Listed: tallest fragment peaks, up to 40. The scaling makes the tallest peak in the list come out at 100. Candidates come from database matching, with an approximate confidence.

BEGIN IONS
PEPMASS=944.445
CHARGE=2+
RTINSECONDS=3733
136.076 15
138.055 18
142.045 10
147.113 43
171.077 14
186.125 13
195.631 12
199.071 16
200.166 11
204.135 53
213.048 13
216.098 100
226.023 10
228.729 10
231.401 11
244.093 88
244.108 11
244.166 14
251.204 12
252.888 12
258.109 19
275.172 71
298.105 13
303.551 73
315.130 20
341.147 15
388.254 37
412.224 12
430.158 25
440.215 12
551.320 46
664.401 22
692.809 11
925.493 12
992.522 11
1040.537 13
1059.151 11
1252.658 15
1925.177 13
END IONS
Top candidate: (+57.02)-GEADAM(+15.99)SLDGGFIYIAGK
Assignment confidence: 0.65
Also possible: GE(+57.02)ADAM(+15.99)SLDGGFIYIAGK 0.05; something unlisted 0.30
Measured neutral mass: 1886.875 Da
Fragment annotation for the leading candidate:
147.11: y1
204.14: y2
275.17: y3
388.25: y4
551.32: y5
664.40: y6
1040.54: y10
244.09: b2
315.13: b3
430.16: b4
186.13: y2-18
216.10: a2
258.11: int. ADA
136.08: imm(Y)

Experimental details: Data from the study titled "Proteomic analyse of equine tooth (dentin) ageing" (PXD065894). Source species: Equus caballus. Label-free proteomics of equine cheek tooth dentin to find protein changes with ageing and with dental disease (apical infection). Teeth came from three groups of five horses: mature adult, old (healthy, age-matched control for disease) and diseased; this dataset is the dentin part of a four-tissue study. Recorded for this sample: material: dentin. The peptides result from digestion with trypsin. MS used: Q Exactive HF.